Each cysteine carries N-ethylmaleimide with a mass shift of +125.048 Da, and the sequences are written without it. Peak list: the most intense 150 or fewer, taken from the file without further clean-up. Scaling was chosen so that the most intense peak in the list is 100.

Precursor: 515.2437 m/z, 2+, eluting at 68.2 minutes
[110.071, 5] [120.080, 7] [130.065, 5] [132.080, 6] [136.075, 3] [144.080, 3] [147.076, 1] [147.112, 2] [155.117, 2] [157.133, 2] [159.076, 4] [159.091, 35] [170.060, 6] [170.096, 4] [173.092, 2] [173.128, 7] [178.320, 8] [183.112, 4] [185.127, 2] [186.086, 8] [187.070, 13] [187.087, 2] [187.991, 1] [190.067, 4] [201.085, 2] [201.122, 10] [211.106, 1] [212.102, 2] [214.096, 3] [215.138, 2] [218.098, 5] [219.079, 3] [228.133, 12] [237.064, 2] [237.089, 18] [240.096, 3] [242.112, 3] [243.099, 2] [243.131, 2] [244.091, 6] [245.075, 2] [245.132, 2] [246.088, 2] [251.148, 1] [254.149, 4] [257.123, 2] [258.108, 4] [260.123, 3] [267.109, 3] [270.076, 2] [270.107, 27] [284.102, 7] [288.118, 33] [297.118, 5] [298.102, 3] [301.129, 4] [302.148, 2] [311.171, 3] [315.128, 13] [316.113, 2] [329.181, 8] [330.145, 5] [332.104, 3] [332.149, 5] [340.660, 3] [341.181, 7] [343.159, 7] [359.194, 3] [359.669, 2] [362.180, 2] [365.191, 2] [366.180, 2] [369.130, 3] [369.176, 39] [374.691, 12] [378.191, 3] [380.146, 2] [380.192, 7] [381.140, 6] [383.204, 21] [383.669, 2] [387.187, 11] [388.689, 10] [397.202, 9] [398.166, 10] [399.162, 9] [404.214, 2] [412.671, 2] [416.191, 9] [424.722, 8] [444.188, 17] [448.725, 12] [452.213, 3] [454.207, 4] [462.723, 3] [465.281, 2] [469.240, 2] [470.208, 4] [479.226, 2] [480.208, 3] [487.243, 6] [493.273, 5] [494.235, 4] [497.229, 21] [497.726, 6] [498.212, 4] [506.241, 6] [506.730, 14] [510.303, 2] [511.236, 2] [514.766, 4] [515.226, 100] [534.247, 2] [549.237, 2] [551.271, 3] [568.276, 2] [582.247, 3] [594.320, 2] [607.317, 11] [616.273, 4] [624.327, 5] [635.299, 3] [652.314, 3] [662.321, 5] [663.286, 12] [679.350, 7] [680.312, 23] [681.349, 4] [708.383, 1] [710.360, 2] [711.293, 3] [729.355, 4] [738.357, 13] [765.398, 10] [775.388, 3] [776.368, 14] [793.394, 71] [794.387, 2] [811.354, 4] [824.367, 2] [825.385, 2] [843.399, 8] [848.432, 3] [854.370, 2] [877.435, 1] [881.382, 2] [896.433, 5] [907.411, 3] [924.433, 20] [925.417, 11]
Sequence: WNLHELMS
Match confidence: 0.99
PTMs: none; Formula: C46H68N12O13S; Explained intensity: 31%; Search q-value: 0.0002
What each peak is:
793.39 → b6
159.09 → imm. W
680.31 → b5
924.43 → b7
237.09 → y2
506.73 → precursor-NH3++
776.37 → b6-NH3
663.29 → b5-NH3
765.40 → a6
388.69 → b6-NH3++
397.20 → b6++
843.40 → y7
380.19 → LHE internal
284.10 → b2-NH3
506.24 → precursor-H2O++
110.07 → imm. H
493.27 → LHEL internal
332.15 → b5-NH3++
301.13 → b2
729.36 → y6
494.24 → NLHE internal
454.21 → b7-NH3++
616.27 → y5
551.27 → b4
340.66 → b5++
907.41 → b7-NH3
219.08 → y2-H2O
462.72 → b7++
652.31 → a5
775.39 → b6-H2O
365.19 → NLH internal
825.39 → y7-H2O
534.25 → b4-NH3
362.18 → LHE-H2O internal

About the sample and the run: Species listed for the study: Yarrowia lipolytica and Rhodotorula toruloides. Recorded for this sample: strain: IFO0880; material: cells; method: label-free data-dependent acquisition, Orbitrap Fusion Lumos. The proteins were cleaved with trypsin. Tandem mass spectra were obtained by HCD.